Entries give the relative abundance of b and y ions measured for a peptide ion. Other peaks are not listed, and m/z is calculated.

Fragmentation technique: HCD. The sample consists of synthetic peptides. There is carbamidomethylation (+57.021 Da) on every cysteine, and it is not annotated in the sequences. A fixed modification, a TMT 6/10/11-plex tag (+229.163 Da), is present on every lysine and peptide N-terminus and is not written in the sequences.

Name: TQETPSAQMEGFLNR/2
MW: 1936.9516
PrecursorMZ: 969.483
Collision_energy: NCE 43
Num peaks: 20
175.119 100 y(1)
289.162 16 y(2)
331.218 90 b(1)
402.246 13 y(3)
459.276 75 b(2)
549.314 8 y(4)
588.319 95 b(3)
606.336 64 y(5)
689.367 68 b(4)
735.378 8 y(6)
866.419 8 y(7)
873.452 13 b(6)
944.489 16 b(7)
994.477 3 y(8)
1065.515 5 y(9)
1072.547 12 b(8)
1152.547 3 y(10)
1249.599 16 y(11)
1350.647 3 y(12)
1479.690 2 y(13)

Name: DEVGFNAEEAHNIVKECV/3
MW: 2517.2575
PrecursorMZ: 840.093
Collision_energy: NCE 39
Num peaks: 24
278.117 4 y(2)
345.197 47 b(1)
407.159 2 y(3)
474.240 76 b(2)
573.308 60 b(3)
614.339 8 y(8)^2
630.330 100 b(4)
714.833 12 b(11)^2
764.417 59 y(4)
771.855 23 b(12)^2
777.398 66 b(5)
828.397 4 b(13)^2
863.486 51 y(5)
877.931 2 b(14)^2
891.441 62 b(6)
962.478 32 b(7)
976.570 24 y(6)
1056.560 2 b(15)^2
1090.613 28 y(7)
1091.521 33 b(8)
1220.563 34 b(9)
1227.672 5 y(8)
1291.600 27 b(10)
1298.709 2 y(9)

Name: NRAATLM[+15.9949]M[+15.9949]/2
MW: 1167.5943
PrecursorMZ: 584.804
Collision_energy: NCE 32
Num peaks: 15
166.053 40 y(1)
313.089 30 y(2)
321.698 5 b(4)^2
344.213 4 b(1)
372.222 15 b(5)^2
426.173 6 y(3)
428.764 47 b(6)^2
500.314 9 b(2)
502.281 100 b(7)^2
527.220 3 y(4)
571.351 5 b(3)
642.388 8 b(4)
743.436 11 b(5)
856.520 29 b(6)
1003.556 9 b(7)

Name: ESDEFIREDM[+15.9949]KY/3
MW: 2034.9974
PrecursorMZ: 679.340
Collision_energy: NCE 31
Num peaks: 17
359.213 8 b(1)
446.245 3 b(2)
539.339 10 y(2)
553.788 12 b(7)^2
561.272 53 b(3)
618.309 7 b(8)^2
673.852 12 y(8)^2
675.822 100 b(9)^2
686.374 20 y(3)
690.314 42 b(4)
738.374 31 y(9)^2
749.340 3 b(10)^2
801.401 5 y(4)
837.383 40 b(5)
839.403 8 y(11)^2
930.444 6 y(5)
950.467 13 b(6)

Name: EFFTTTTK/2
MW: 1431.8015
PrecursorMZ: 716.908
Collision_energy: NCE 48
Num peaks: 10
359.213 100 b(1)
376.276 22 y(1)
477.323 12 y(2)
506.281 36 b(2)
578.371 6 y(3)
653.350 14 b(3)
679.419 3 y(4)
754.397 4 b(4)
780.466 2 y(5)
855.445 1 b(5)

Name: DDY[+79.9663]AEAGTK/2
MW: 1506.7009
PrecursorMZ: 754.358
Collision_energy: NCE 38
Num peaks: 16
345.197 58 b(1)
376.276 61 y(1)
460.224 100 b(2)
477.323 20 y(2)
534.345 52 y(3)
605.382 50 y(4)
703.254 27 b(3)
734.425 16 y(5)
774.291 20 b(4)
805.462 18 y(6)
903.333 37 b(5)
974.371 23 b(6)
1031.392 10 b(7)
1048.491 16 y(7)
1132.440 6 b(8)
1163.518 8 y(8)

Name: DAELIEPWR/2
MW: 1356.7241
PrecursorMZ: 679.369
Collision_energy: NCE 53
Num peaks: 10
175.119 61 y(1)
345.197 49 b(1)
361.198 4 y(2)
416.234 32 b(2)
458.251 22 y(3)
545.277 100 b(3)
587.294 1 y(4)
658.361 28 b(4)
771.445 3 b(5)
813.462 1 y(6)